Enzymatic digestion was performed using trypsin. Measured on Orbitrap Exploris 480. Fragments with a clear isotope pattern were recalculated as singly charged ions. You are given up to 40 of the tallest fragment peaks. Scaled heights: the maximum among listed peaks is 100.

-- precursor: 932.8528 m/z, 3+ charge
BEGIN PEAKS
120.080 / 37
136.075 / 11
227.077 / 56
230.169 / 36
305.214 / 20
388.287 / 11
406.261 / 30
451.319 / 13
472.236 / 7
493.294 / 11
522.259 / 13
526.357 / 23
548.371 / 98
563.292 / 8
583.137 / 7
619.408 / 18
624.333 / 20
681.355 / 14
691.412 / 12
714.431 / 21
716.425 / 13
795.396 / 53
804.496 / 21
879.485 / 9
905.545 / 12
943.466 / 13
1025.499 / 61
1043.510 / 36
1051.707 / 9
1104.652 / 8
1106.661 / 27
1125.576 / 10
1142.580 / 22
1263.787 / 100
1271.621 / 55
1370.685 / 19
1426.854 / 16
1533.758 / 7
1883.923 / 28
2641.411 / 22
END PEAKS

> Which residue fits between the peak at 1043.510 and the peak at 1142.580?
gap=99.070; residue=valine (V); residue mass=99.068

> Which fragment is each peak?
451.319 = y(1), 548.371 = y(2), 619.408 = y(3), 1051.707 = y(4), 526.357 = y(4)^2, 1263.787 = y(6), 1426.854 = y(7), 406.261 = b(1), 493.294 = b(2), 624.333 = b(3), 681.355 = b(4), 795.396 = b(5), 1043.510 = b(7), 1142.580 = b(8), 1271.621 = b(9), 1370.685 = b(10), 1533.758 = b(11), 1025.499 = b(7)-18, 716.425 = int PDK[TMTpro]A, 120.080 = immonium F, 136.075 = immonium Y, 305.214 = intact tag

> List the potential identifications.
* [TMTpro]-TSMGNFTVEVYPDK[TMTpro]APK[TMTpro]: 0.99

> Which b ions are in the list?
b1, b2, b3, b4, b5, b7, b8, b9, b10 and b11.

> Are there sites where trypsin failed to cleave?
Count: 1. Location: after K14.